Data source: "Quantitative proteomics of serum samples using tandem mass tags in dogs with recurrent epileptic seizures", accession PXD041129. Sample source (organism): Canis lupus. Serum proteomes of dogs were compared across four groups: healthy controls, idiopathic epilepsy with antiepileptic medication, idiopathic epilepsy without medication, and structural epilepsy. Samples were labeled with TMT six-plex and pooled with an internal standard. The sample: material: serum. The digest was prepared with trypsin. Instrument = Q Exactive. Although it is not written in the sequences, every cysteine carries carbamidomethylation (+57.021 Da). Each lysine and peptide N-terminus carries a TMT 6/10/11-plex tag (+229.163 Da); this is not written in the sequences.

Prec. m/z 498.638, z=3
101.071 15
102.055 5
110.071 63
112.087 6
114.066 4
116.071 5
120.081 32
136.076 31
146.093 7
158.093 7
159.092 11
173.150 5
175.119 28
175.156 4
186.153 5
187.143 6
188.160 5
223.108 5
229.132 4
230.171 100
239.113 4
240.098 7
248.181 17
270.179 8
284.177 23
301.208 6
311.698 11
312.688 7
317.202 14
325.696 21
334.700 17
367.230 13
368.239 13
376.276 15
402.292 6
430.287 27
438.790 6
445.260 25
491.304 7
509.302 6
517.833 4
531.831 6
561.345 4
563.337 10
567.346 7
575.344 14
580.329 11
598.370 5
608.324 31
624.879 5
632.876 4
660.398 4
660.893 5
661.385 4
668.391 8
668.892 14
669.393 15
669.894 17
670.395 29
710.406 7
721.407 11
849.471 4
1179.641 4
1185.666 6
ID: AFKAWSVAR
P(correct): 90%
Alternative assignments: -
PTMs: only the fixed ones
Elemental formula: C65[13C]8H114N16[15N]2O15
Theoretical neutral mass: 1492.8920 Da
Explained intensity: 28%
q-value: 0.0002
Protein: Albumin (ALB, P49822)
Position in protein: 234-242
Protein's organism: Canis lupus
Precursor neutral mass: 1492.892 Da
Stretches of unproven order: F2-A4
Assignments:
imm R-NH3: 112.087
imm F: 120.081
y1-NH3: 158.093
imm W: 159.092
y1: 175.119
y2-NH3: 229.132
intact tag: 230.171
b1: 301.208
b4++: 438.790
b5++: 531.831
b6++: 575.344
b7++: 624.879
b8++: 660.398